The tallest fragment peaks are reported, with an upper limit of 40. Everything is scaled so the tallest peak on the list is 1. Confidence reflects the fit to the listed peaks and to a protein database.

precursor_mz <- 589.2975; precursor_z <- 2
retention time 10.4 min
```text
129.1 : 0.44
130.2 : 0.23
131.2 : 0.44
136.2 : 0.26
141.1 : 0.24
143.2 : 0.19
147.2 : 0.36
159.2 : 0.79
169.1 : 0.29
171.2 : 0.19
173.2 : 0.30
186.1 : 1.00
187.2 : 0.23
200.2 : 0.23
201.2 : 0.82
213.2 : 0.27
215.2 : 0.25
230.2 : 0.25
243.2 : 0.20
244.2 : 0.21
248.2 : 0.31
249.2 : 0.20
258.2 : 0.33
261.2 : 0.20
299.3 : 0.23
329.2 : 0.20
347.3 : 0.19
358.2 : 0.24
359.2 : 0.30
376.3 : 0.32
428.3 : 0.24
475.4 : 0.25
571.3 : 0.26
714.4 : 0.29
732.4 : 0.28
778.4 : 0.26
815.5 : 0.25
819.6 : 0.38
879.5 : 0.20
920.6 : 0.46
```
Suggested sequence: ANLTAVQEGM(ox)K
Conf.: fairly confident
Not ruled out: none close
Modified residues: oxidation on M10
Theoretical neutral mass: 1176.5809 Da
Matched intensity: 22%
Organism: Apis mellifera
Observed mass: 1176.580 Da
Residues the ladder does not order: A1-N2, A5-M10
Annotation: 129.1 [y1-H2O], 147.2 [y1], 169.1 [b2-NH3], 186.1 [b2], 299.3 [b3], 778.4 [y7], 879.5 [y8]

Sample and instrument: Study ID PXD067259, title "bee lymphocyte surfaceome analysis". This one is from Apis mellifera. The sample: material: hemocytes; extract: cell-surface tryptic shaving peptides. Digest: trypsin. Acquisition: HCD on Orbitrap Exploris 240. Expect fragment mass errors of up to 0.5 m/z.